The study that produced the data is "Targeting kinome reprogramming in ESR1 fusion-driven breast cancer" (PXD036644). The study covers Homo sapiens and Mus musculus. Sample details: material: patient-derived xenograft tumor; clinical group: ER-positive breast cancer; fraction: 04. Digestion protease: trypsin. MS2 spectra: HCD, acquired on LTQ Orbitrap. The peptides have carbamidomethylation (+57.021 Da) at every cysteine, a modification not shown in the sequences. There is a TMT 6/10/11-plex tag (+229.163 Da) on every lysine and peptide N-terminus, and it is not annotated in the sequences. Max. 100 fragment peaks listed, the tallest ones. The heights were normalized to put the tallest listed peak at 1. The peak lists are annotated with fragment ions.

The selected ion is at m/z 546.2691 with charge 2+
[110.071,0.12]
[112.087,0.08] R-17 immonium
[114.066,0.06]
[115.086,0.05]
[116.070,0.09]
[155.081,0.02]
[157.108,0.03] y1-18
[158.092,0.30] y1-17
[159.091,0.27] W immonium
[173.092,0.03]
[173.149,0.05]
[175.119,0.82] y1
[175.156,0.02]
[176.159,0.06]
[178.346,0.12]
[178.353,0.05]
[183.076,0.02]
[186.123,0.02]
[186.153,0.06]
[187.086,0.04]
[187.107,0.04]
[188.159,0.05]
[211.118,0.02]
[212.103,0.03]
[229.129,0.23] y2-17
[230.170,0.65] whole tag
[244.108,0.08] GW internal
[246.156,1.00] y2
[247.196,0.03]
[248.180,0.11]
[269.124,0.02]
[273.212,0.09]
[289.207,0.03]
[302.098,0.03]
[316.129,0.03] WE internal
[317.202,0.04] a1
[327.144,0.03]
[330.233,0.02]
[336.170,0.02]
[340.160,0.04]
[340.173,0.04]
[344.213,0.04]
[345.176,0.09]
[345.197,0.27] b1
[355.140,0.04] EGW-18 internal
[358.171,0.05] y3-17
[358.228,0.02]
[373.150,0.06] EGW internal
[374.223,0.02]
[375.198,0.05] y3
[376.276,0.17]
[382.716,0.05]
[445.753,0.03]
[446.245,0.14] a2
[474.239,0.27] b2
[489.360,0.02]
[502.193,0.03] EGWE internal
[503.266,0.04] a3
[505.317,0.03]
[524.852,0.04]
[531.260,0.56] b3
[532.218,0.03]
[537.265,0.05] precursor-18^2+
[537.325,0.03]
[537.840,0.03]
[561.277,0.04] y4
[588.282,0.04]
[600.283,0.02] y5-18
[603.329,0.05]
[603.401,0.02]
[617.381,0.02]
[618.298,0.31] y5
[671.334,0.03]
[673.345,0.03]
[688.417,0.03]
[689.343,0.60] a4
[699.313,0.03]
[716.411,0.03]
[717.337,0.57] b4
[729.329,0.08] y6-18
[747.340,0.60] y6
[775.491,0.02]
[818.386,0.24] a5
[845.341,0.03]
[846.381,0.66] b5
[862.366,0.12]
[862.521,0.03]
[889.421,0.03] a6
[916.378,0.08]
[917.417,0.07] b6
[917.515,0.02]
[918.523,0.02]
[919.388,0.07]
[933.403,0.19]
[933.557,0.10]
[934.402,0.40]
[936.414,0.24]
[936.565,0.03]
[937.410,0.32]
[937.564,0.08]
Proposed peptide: DEGWEAR
Match confidence: 99%
Could also be: nothing close
Modified residues: only the fixed ones
Calculated mass: 1090.5246 Da
Error: -0.9 ppm
Intensity explained: 67%
Protein match: SUN domain-containing protein 2 (SUN2, Q9UH99)
Measured neutral mass: 1090.524 Da
Residues the ladder does not order: none